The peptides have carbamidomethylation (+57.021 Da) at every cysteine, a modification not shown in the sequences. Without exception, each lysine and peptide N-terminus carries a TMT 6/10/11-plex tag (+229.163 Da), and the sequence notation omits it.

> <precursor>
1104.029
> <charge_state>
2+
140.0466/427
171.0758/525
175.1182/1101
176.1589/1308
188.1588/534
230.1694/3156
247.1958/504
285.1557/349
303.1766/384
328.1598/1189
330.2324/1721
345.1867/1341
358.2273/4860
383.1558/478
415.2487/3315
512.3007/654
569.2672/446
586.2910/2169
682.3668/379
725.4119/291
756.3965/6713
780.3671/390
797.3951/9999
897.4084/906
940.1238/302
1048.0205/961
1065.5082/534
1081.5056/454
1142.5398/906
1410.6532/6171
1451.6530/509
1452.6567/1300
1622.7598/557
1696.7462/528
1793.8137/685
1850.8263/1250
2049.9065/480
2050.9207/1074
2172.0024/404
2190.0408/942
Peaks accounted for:
- y1, 175.12
- y3, 345.19
- y6, 586.29
- y8, 756.40
- y12, 1142.54
- y15, 1410.65
- b1, 358.23
- b2, 415.25
- b3, 512.30
- b5, 682.37
- b6, 797.40
- b9, 1065.51
- b13, 1451.65
- y3-NH3, 328.16
- y6-NH3, 569.27
- b6-NH3, 780.37
- a1, 330.23
- int. P[Oxidation]G, 171.08
- int. PP[Oxidation]GD, 383.16
- whole tag, 230.17
Proposed sequence: QGPP[Oxidation]GDPGNP[Oxidation]GTDGLP[Oxidation]GAP[Oxidation]GR (70%)

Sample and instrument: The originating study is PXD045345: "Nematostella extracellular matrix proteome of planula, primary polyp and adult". The sample was prepared from Nematostella vectensis. Protein cleavage by trypsin. Instrument = Q Exactive.